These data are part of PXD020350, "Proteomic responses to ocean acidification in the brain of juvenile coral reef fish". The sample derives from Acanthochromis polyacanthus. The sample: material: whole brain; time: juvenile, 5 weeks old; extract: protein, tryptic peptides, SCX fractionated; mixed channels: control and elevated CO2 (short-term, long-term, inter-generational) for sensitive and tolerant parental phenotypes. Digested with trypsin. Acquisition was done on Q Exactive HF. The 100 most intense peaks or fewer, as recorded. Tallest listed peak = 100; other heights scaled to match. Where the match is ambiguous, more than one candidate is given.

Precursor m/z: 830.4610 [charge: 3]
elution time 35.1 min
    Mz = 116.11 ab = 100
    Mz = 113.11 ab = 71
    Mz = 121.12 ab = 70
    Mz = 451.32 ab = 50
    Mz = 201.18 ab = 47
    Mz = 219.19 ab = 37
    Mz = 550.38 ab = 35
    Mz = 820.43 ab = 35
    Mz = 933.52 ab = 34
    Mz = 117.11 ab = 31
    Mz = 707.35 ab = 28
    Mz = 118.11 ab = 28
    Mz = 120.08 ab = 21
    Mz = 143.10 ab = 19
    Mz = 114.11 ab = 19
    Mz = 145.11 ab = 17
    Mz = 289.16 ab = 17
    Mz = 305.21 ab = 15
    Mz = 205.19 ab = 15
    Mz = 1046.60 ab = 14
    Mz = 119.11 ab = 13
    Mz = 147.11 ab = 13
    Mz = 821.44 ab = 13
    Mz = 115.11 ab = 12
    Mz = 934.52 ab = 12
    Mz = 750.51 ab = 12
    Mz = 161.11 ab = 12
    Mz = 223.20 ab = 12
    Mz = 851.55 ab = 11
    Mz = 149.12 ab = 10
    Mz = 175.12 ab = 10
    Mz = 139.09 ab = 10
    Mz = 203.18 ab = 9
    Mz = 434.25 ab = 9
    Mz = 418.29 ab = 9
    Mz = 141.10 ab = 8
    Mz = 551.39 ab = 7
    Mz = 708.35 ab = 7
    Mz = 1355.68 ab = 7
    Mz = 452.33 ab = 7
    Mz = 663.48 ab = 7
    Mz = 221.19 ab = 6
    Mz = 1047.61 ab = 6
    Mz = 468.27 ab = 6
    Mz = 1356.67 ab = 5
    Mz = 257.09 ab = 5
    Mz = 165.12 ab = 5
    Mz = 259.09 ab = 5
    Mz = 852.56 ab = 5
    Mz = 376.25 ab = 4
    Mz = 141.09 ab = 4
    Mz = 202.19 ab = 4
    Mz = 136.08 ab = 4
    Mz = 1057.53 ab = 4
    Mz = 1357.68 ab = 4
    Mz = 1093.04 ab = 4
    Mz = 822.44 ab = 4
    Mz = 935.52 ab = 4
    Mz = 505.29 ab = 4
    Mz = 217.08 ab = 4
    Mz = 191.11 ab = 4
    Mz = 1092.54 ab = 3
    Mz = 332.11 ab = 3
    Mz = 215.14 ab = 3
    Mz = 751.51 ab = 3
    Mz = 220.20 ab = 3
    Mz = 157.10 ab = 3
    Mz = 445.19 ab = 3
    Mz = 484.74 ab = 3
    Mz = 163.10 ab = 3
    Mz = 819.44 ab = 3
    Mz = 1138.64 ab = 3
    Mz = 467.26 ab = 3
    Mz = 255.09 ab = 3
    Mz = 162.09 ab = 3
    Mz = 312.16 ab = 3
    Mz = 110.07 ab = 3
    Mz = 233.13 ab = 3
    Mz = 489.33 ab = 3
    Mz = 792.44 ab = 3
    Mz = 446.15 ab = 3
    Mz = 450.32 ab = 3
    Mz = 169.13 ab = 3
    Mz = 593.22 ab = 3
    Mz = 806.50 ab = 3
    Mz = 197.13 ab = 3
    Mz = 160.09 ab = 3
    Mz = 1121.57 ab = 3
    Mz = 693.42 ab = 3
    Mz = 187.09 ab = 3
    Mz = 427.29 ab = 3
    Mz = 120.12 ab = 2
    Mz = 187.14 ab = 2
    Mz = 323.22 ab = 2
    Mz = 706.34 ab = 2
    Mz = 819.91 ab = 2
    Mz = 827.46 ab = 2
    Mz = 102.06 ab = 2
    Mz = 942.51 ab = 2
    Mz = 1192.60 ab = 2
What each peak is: 451.32: y(1), 550.38: y(2), 663.48: y(3), 750.51: y(4), 851.55: y(5), 434.25: b(1), 505.29: b(2), 707.35: b(4), 820.43: b(5), 933.52: b(6), 1046.60: b(7), 792.44: a(5), 332.11: int(TDD), 445.19: int(LTDD), 102.06: imm E, 305.21: intact tag, 113.11: tag reporter, 114.11: tag reporter, 115.11: tag reporter, 116.11: tag reporter, 117.11: tag reporter, 118.11: tag reporter, 119.11: tag reporter, 120.12: tag reporter, 121.12: tag reporter, 551.39: y(2) M+1, 708.35: b(4) M+1, 751.51: y(4) M+1, 821.44: b(5) M+1, 822.44: b(5) M+2, 852.56: y(5) M+1, 934.52: b(6) M+1, 935.52: b(6) M+2, 1047.61: b(7) M+1
Potential peptides:
* (itraq8)-EASDIILTDDNFTSIVK(itraq8) (0.99)
Mods: an iTRAQ 8-plex tag on the N-terminus and an iTRAQ 8-plex tag on K17
Elemental formula: C96[13C]14H181N25[15N]2O37
Precursor error: +3.6 ppm
Backbone bonds with an ion: 11 of 16
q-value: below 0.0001